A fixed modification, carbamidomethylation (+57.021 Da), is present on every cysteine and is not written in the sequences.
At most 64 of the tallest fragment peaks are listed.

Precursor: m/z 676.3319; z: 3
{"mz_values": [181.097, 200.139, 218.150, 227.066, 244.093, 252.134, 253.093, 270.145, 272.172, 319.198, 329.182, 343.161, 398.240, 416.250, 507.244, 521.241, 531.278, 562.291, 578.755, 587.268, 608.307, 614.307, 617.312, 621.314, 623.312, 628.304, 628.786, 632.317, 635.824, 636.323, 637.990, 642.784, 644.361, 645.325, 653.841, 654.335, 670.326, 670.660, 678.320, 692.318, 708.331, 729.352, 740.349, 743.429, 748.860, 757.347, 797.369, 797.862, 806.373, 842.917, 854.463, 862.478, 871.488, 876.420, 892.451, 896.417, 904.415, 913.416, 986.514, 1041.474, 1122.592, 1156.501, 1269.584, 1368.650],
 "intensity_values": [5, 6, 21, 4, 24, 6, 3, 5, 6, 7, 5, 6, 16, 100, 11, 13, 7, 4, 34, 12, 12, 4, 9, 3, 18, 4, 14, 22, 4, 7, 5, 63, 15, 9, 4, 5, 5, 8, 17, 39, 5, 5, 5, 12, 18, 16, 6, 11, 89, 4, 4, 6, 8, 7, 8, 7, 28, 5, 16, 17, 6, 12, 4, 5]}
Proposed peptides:
  DQVEREFHDQVIDPTAK | near certain, 99%
Elemental formula: C87H135N25O31
Calculated mass: 2025.9756 Da
Explained intensity: 78%
Cleavages seen: 14 of 16
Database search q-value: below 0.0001
Source protein: NADH dehydrogenase (Ubiquinone)-like protein (CTHT_0048740, G0SB35)
Location: 300-316
Organism: Chaetomium thermophilum
Observed mass: 2025.974 Da
Stretches of unproven order: E4-R5, A16-K17
Interpreted peaks: y2 at 218.150 | y3 at 319.198 | y4 at 416.250 | y5 at 531.278 | y6 at 644.361 | y7 at 743.429 | y8 at 871.488 | y9 at 986.514 | y10²⁺ at 562.291 | y11²⁺ at 635.824 | y14²⁺ at 842.917 | y15²⁺ at 892.451 | y16³⁺ at 637.990 | b2 at 244.093 | b3 at 343.161 | b5 at 628.304 | b6 at 757.347 | b7 at 904.415 | b8 at 1041.474 | b8²⁺ at 521.241 | b9 at 1156.501 | b9²⁺ at 578.755 | b10²⁺ at 642.784 | b11²⁺ at 692.318 | b12²⁺ at 748.860 | b13²⁺ at 806.373 | y2-H2O at 200.139 | y4-H2O at 398.240 | y8-NH3 at 854.463 | b2-NH3 at 227.066 | b12-NH3²⁺ at 740.349 | b13-H2O²⁺ at 797.369 | b13-NH3²⁺ at 797.862 | b15-H2O²⁺ at 896.417 | a6 at 729.352 | a7 at 876.420 | precursor-H2O³⁺ at 670.326 | precursor-NH3³⁺ at 670.660 | internal PTA-H2O at 252.134 | internal HD at 253.093 | internal PTA at 270.145

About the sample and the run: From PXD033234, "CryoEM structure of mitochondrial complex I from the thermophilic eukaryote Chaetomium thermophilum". The biological material was derived from Thermochaetoides thermophila. Recorded for this sample: material: purified mitochondrial complex I. The protease here was trypsin. Fragmentation was carried out by HCD, with Orbitrap Fusion Lumos as the instrument.